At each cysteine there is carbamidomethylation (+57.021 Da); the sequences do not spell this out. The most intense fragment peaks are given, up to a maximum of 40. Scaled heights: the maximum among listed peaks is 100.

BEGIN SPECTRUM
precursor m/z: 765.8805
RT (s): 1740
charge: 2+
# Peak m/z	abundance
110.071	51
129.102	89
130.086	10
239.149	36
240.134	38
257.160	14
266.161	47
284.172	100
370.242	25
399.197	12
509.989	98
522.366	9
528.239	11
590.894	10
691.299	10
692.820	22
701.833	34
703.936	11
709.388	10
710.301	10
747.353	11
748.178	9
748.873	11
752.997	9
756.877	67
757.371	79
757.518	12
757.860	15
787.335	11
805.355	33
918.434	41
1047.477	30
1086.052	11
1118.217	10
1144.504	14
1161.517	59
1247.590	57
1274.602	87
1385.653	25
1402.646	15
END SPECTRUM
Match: KQLNEINYEDHK
Posterior probability: 99%
Not ruled out: none
Molecular formula: C66H103N19O23 | Monoisotopic mass: 1529.7474 Da | Bond coverage: 11 of 11 | Taxon: Homo sapiens | Order not shown by the fragments: none
Identified fragments:
ion	m/z
y2	284.172
y1-H2O	129.102
y10	1274.602
precursor-NH3²⁺	757.371
precursor-H2O²⁺	756.877
y9	1161.517
b10	1247.590
imm H	110.071
y2-H2O	266.161
y7	918.434
b2-NH3	240.134
b2-H2O	239.149
y11²⁺	701.833
y6	805.355
y8	1047.477
y11-NH3	1385.653
b3	370.242
b11²⁺	692.820
y11	1402.646
y9-NH3	1144.504
b2	257.160
y3	399.197
y6-H2O	787.335
y4	528.239
y5	691.299
b6-NH3	709.388
y1-NH3	130.086

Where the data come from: The sample is from Homo sapiens. Fragmentation | HCD.